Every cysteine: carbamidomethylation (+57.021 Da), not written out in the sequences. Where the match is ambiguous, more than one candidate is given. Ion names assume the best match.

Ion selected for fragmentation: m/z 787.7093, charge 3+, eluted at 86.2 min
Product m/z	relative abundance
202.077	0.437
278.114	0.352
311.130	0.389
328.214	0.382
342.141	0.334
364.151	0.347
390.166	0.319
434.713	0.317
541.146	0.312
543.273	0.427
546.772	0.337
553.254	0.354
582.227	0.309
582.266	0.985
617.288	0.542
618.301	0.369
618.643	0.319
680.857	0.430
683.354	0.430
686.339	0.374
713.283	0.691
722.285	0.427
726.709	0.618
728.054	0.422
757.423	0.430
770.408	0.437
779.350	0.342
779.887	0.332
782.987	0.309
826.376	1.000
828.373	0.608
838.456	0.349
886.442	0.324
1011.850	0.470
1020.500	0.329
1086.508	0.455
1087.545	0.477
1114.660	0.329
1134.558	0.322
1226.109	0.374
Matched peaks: 553.254: y5; 713.283: y6 +C; 826.376: y7 +I; 1086.508: y9 +FI; 390.166: b3 +EM[+15.9949]L; 617.288: b5 +NL
Top candidate: EM[+15.9949]LNLLCSNALFIICGFDSK
Confidence in the match: probable
Molecular formula: C103H165N25O32S3; Monoisotopic mass: 2360.1215 Da; Matched intensity: 20%; Bonds covered: 6 of 19; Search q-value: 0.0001; Source protein: Gastric triacylglycerol lipase (LIPF, P07098); Location: 249-268; Protein's organism: Homo sapiens; Neutral mass: 2360.106 Da; Order taken from the database: E1-L3, N4-L5, L6-L11, F12-I13, G16-K20

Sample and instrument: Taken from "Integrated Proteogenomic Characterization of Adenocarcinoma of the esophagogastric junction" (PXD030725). Organism: Homo sapiens. The sample: material: esophagogastric junction tissue. Digestion was done with trypsin. Mass spectrometer used: autoflex.